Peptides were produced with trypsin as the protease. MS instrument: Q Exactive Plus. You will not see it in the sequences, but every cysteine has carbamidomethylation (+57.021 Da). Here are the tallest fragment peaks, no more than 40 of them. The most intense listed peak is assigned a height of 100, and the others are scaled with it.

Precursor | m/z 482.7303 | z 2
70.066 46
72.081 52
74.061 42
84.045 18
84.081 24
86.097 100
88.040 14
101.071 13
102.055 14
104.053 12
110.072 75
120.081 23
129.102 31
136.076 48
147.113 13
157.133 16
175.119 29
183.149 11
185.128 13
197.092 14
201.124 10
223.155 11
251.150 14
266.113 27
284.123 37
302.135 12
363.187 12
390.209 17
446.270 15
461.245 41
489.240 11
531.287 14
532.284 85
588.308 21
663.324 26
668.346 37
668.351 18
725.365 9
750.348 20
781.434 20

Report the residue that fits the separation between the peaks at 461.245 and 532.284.
The separation is 71.039, consistent with alanine (A) at residue mass 71.037.

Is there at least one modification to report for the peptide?
Yep: acetylation on the N-terminus.

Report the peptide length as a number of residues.
Its length is 10 residues.

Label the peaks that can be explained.
m/z 532.284: y6
m/z 74.061: immonium T
m/z 461.245: y5
m/z 284.123: b3-18
m/z 175.119: y1
m/z 663.324: y7
m/z 750.348: y8
m/z 390.209: y4
m/z 197.092: b2-18
m/z 302.135: b3
m/z 104.053: immonium M

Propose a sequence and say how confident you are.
{"(+42.01)-ATSMAAASGR": "99%"}

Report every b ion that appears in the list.
b3.

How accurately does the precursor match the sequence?
The calculated m/z is 482.7295, so the error is +1.7 ppm.

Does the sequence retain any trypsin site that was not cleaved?
None were missed.

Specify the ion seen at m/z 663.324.
For m/z 663.324, the assignment is y7: the last 7 residues (MAAASGR), charge 1+.